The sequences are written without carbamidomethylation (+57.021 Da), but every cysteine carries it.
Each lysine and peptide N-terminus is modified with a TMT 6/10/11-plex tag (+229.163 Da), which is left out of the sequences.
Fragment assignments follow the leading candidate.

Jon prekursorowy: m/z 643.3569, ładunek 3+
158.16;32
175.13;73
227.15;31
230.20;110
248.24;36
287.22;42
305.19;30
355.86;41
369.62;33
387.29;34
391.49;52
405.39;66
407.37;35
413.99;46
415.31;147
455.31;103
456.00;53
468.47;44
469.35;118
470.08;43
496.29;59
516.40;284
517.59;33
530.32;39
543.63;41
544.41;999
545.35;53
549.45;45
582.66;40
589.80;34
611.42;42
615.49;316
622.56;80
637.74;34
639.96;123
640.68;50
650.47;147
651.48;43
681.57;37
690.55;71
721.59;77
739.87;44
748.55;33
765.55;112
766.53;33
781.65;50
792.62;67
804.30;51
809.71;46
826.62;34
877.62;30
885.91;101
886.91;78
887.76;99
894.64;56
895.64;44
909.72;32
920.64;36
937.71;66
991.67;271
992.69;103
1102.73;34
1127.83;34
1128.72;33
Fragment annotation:
549.45	y_4
650.47	y_5 +T
765.55	y_6 +D
894.64	y_7 +E
991.67	y_8 +P
496.29	y_8++
809.71	b_6
405.39	b_6++
937.71	b_7 +Q
469.35	b_7++
639.96	b_10++ +PED
690.55	b_11++ +T
468.47	b_2-NH3
622.56	b_4-NH3
721.59	b_5-NH3
792.62	b_6-NH3
920.64	b_7-NH3
651.48	y_5 M+1
766.53	y_6 M+1
992.69	y_8 M+1
Ranked matches:
#1 VRPGVAQPEDTVQFR (very strong)
Mass error: +0.5 ppm | Bonds covered: 6 of 14 | Cleavage: one end was not made by the enzyme | Order not shown by the fragments: V1-A6, V12-R15

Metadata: Sampled organism(s): Homo sapiens. Enzymatic digestion was performed using trypsin. Run on Orbitrap Fusion, fragmented with HCD. Fragment m/z values are accurate only to about 0.5.